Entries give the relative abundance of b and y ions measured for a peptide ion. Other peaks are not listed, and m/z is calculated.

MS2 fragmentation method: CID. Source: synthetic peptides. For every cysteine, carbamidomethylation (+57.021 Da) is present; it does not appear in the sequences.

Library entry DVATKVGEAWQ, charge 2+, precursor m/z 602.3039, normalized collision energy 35
peak 215.103 I=22 (b2)
peak 258.145 I=4 (b5++)
peak 286.140 I=16 (b3)
peak 333.156 I=37 (y2)
peak 387.187 I=42 (b4)
peak 404.193 I=39 (y3)
peak 459.738 I=3 (y8++)
peak 495.256 I=96 (y9++)
peak 515.282 I=41 (b5)
peak 529.269 I=9 (b10++)
peak 533.235 I=24 (y4)
peak 544.790 I=5 (y10++)
peak 590.257 I=39 (y5)
peak 614.351 I=40 (b6)
peak 671.372 I=34 (b7)
peak 689.325 I=91 (y6)
peak 800.415 I=70 (b8)
peak 817.420 I=44 (y7)
peak 871.452 I=55 (b9)
peak 918.468 I=53 (y8)
peak 989.505 I=76 (y9)
peak 1057.531 I=100 (b10)

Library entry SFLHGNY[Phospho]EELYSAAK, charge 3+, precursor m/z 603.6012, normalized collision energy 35
peak 218.150 I=6 (y2)
peak 235.108 I=4 (b2)
peak 243.129 I=1 (b4++)
peak 270.145 I=4 (y5++)
peak 289.187 I=4 (y3)
peak 326.687 I=5 (y6++)
peak 348.192 I=2 (b3)
peak 376.219 I=27 (y4)
peak 391.208 I=6 (y7++)
peak 450.176 I=15 (b7++)
peak 455.729 I=4 (y8++)
peak 485.251 I=6 (b4)
peak 514.697 I=41 (b8++)
peak 539.282 I=100 (y5)
peak 542.272 I=7 (b5)
peak 577.244 I=18 (y9++)
peak 579.219 I=81 (b9++)
peak 634.266 I=2 (y10++)
peak 635.761 I=30 (b10++)
peak 652.366 I=51 (y6)
peak 656.315 I=6 (b6)
peak 662.776 I=4 (y11++)
peak 717.292 I=10 (b11++)
peak 731.306 I=12 (y12++)
peak 760.808 I=13 (b12++)
peak 781.409 I=37 (y7)
peak 787.848 I=37 (y13++)
peak 796.327 I=6 (b13++)
peak 831.845 I=7 (b14++)
peak 861.382 I=4 (y14++)
peak 899.345 I=8 (b7)
peak 910.452 I=5 (y8)
peak 1028.387 I=11 (b8)
peak 1157.430 I=15 (b9)
peak 1270.514 I=3 (b10)

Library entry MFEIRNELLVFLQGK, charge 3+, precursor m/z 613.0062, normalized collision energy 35
peak 204.134 I=4 (y2)
peak 279.116 I=9 (b2)
peak 296.676 I=2 (y5++)
peak 332.193 I=7 (y3)
peak 339.176 I=2 (b5++)
peak 346.211 I=12 (y6++)
peak 396.197 I=1 (b6++)
peak 402.753 I=4 (y7++)
peak 408.159 I=8 (b3)
peak 445.277 I=26 (y4)
peak 459.295 I=4 (y8++)
peak 460.718 I=13 (b7++)
peak 517.260 I=41 (b8++)
peak 521.243 I=10 (b4)
peak 573.802 I=85 (b9++)
peak 580.837 I=10 (y10++)
peak 592.345 I=100 (y5)
peak 623.337 I=14 (b10++)
peak 658.888 I=7 (y11++)
peak 677.344 I=3 (b5)
peak 691.414 I=70 (y6)
peak 696.871 I=19 (b11++)
peak 715.430 I=30 (y12++)
peak 753.413 I=9 (b12++)
peak 779.951 I=64 (y13++)
peak 791.387 I=2 (b6)
peak 804.498 I=38 (y7)
peak 817.442 I=10 (b13++)
peak 845.953 I=4 (b14++)
peak 853.485 I=29 (y14++)
peak 917.582 I=5 (y8)
peak 920.429 I=9 (b7)
peak 1033.514 I=17 (b8)
peak 1146.598 I=12 (b9)
peak 1245.666 I=3 (b10)

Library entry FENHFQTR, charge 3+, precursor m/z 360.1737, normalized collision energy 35
peak 175.119 I=5 (y1)
peak 264.614 I=5 (b4++)
peak 276.167 I=24 (y2)
peak 277.118 I=26 (b2)
peak 338.148 I=5 (b5++)
peak 344.680 I=14 (y5++)
peak 401.701 I=100 (y6++)
peak 402.177 I=54 (b6++)
peak 404.225 I=15 (y3)
peak 466.223 I=54 (y7++)
peak 528.220 I=8 (b4)
peak 551.294 I=15 (y4)

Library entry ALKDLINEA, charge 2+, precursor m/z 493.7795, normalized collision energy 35
peak 185.128 I=13 (b2)
peak 219.098 I=7 (y2)
peak 313.223 I=7 (b3)
peak 333.140 I=56 (y3)
peak 384.734 I=3 (b7++)
peak 428.250 I=8 (b4)
peak 446.225 I=21 (y4)
peak 449.256 I=100 (b8++)
peak 458.261 I=4 (y8++)
peak 541.334 I=30 (b5)
peak 559.309 I=3 (y5)
peak 654.419 I=95 (b6)
peak 674.336 I=15 (y6)
peak 768.461 I=26 (b7)
peak 802.430 I=41 (y7)
peak 897.504 I=6 (b8)